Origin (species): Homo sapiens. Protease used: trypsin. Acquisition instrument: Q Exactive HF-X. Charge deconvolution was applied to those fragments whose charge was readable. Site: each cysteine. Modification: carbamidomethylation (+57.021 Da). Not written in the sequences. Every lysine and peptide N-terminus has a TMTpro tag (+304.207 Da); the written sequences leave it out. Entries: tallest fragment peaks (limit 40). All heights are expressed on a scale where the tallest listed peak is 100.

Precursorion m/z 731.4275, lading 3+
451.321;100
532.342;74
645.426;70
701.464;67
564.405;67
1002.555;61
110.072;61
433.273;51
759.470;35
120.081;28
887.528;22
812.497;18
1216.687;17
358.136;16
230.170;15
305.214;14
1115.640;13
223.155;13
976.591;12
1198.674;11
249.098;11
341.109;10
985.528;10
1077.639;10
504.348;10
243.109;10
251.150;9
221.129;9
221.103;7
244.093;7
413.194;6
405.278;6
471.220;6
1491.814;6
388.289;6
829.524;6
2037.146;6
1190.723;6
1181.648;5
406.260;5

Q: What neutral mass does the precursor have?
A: Result 2191.261 Da; calc: (m/z − 1.00728) × 3.

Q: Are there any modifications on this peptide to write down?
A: None.

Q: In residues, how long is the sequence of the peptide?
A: Number of residues: 13.

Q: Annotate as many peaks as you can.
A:
m/z 451.321: y1+ +K
m/z 564.405: y2+ +I
m/z 701.464: y3+ +H
m/z 829.524: y4+ +Q
m/z 976.591: y5+ +F
m/z 1077.639: y6+ +T
m/z 1190.723: y7+ +L
m/z 433.273: b1+ +Q
m/z 532.342: b2+ +V
m/z 645.426: b3+ +L
m/z 759.470: b4+ +N
m/z 887.528: b5+ +Q
m/z 1002.555: b6+ +D
m/z 1115.640: b7+ +L
m/z 1216.687: b8+ +T
m/z 1491.814: b10+ +FQ
m/z 812.497: y4-NH3+
m/z 985.528: b6-NH3+
m/z 1198.674: b8-H2O+
m/z 405.278: a1+
m/z 504.348: a2+
m/z 223.155: int(HI-CO)
m/z 243.109: int(NQ)
m/z 244.093: int(QD)
m/z 251.150: int(HI)
m/z 358.136: int(NQD)
m/z 413.194: int(FQH)
m/z 471.220: int(LNQD)
m/z 110.072: immonium H
m/z 120.081: immonium F
m/z 305.214: whole tag

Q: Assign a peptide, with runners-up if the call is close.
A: QVLNQDLTFQHIK
Confidence in the match: high

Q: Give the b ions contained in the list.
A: b1, b2, b3, b4, b5, b6, b7, b8 and b10.